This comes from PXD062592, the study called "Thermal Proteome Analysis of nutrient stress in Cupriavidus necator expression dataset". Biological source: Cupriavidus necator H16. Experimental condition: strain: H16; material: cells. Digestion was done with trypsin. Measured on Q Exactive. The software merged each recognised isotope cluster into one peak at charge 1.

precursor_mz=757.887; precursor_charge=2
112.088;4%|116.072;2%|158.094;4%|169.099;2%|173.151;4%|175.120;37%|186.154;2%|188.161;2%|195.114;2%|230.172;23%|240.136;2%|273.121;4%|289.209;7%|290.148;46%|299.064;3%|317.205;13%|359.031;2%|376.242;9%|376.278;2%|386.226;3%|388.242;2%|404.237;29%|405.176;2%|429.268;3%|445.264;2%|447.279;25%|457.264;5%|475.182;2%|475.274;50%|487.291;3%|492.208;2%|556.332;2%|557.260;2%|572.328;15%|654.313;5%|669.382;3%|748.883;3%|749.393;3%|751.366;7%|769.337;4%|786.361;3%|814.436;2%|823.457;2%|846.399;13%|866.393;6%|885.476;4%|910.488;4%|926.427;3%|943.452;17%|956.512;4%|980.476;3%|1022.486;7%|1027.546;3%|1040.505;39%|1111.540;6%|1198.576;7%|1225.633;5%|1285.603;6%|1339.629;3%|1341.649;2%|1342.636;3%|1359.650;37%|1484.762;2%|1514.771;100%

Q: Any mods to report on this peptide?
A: Yes, this peptide has a TMT 6/10/11-plex tag on the N-terminus.

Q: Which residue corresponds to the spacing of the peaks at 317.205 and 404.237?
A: The gap amounts to 87.032; the matching residue is serine (S) at residue mass 87.032.

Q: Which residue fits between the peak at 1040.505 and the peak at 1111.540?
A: Gap of 71.035 observed, consistent with residue mass 71.037 for alanine (A).

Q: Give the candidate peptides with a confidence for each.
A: {"[TMT6plex]-SSAPPPGSISDDR": "secure, 99%"}

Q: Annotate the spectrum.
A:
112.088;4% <imm. R-17>|116.072;2% <unassigned>|158.094;4% <y1-17>|169.099;2% <AP internal>|173.151;4% <unassigned>|175.120;37% <y1>|186.154;2% <unassigned>|188.161;2% <unassigned>|195.114;2% <PP internal>|230.172;23% <intact tag>|240.136;2% <unassigned>|273.121;4% <y2-17>|289.209;7% <a1>|290.148;46% <y2>|299.064;3% <unassigned>|317.205;13% <b1>|359.031;2% <unassigned>|376.242;9% <a2>|376.278;2% <unassigned>|386.226;3% <b2-18>|388.242;2% <unassigned>|404.237;29% <b2>|405.176;2% <y3>|429.268;3% <unassigned>|445.264;2% <unassigned>|447.279;25% <a3>|457.264;5% <b3-18>|475.182;2% <y4-17>|475.274;50% <b3>|487.291;3% <unassigned>|492.208;2% <y4>|556.332;2% <unassigned>|557.260;2% <PGSISD internal>|572.328;15% <b4>|654.313;5% <unassigned>|669.382;3% <b5>|748.883;3% <p-18^2>|749.393;3% <unassigned>|751.366;7% <unassigned>|769.337;4% <unassigned>|786.361;3% <unassigned>|814.436;2% <unassigned>|823.457;2% <b7>|846.399;13% <y8>|866.393;6% <unassigned>|885.476;4% <unassigned>|910.488;4% <b8>|926.427;3% <y9-17>|943.452;17% <y9>|956.512;4% <unassigned>|980.476;3% <unassigned>|1022.486;7% <unassigned>|1027.546;3% <unassigned>|1040.505;39% <y10>|1111.540;6% <y11>|1198.576;7% <y12>|1225.633;5% <b11>|1285.603;6% <unassigned>|1339.629;3% <unassigned>|1341.649;2% <unassigned>|1342.636;3% <unassigned>|1359.650;37% <unassigned>|1484.762;2% <unassigned>|1514.771;100% <p>

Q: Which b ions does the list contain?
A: b1, b2, b3, b4, b5, b7, b8 and b11.

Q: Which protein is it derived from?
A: Lipoprotein (H16_A1130, Q0KCK0), residues 43 to 55.